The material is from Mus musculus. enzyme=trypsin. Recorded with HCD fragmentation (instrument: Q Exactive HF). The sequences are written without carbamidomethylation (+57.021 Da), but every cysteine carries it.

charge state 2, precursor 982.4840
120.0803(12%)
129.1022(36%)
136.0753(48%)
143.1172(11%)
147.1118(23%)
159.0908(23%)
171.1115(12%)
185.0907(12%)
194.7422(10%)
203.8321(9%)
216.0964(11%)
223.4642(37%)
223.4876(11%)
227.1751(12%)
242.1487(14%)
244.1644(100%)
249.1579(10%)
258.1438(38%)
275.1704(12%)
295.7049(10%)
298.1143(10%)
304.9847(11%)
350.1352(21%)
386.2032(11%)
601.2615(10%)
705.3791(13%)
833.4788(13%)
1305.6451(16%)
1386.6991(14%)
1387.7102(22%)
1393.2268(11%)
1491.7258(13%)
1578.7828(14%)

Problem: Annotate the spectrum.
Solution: y1 = 147.1118 | y2 = 244.1644 | y6 = 705.3791 | y7 = 833.4788 | y11 = 1305.6451 | y12 = 1491.7258 | y13 = 1578.7828 | b3 = 258.1438 | b4 = 386.2032 | y1-18 = 129.1022 | int(GL-28) = 143.1172 | int(GL) = 171.1115 | int(QS) = 216.0964 | int(LQ) = 242.1487 | immonium F = 120.0803 | immonium W = 159.0908

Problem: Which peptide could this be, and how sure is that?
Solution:
#1 SGLQSWEDIDKLNSFPK, 99%

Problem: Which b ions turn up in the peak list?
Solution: b3 and b4.

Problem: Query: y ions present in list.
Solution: y1, y2, y6, y7, y11, y12 and y13.